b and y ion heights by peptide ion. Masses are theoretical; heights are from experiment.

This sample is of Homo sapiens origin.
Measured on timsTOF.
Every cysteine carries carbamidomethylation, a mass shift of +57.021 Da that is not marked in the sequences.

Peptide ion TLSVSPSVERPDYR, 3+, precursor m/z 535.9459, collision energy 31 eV
302.171/3 (b3),338.182/100 (y2),488.271/20 (b5),550.262/24 (y4),559.783/40 (y9 2+),585.324/15 (b6),603.299/56 (y10 2+),652.833/20 (y11 2+),696.349/38 (y12 2+),752.891/24 (y13 2+),
934.474/33 (y7)

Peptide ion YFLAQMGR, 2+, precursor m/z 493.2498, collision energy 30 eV
311.139/75 (b2),424.223/100 (b3),491.239/87 (y4),562.277/58 (y5),675.361/77 (y6),822.429/38 (y7)

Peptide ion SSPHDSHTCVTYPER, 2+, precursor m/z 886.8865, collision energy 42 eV
409.183/60 (b4),564.278/55 (y4),665.325/100 (y5),748.301/75 (b7),1025.472/22 (y8),1249.563/39 (y10),1364.590/11 (y11)

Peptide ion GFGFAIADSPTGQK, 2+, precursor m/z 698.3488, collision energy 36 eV
480.224/100 (b5),530.293/29 (y5),593.308/89 (b6),617.325/47 (y6),732.352/100 (y7),803.389/76 (y8),916.473/77 (y9),987.511/86 (y10),1191.600/11 (y12)